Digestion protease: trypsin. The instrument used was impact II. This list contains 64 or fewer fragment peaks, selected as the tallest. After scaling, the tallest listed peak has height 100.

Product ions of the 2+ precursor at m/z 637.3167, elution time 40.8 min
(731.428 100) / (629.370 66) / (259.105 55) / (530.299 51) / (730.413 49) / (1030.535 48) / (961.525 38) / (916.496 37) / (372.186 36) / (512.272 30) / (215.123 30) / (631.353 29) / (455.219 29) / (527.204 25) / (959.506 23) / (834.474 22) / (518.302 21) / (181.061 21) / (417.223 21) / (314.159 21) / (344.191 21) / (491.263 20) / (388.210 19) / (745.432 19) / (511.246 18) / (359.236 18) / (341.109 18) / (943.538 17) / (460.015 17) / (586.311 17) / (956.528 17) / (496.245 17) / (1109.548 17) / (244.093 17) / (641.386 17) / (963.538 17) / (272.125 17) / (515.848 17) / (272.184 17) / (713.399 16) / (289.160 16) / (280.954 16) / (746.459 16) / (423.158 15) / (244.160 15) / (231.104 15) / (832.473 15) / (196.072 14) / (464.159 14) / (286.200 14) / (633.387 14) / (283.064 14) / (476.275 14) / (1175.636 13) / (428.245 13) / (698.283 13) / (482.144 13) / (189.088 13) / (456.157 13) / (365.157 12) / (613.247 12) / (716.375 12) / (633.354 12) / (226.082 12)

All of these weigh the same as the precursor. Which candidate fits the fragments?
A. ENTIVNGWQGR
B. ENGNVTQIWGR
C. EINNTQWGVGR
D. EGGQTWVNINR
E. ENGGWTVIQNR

ENGGWTVIQNR, option E.

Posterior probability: 0.99
Marked peaks:
- y(2), 289.16
- y(3), 417.22
- y(4), 530.30
- y(5), 629.37
- y(6), 730.41
- y(7), 916.50
- y(9), 1030.54
- b(2), 244.09
- y(6)-NH3, 713.40
- b(2)-H2O, 226.08
- b(4)-NH3, 341.11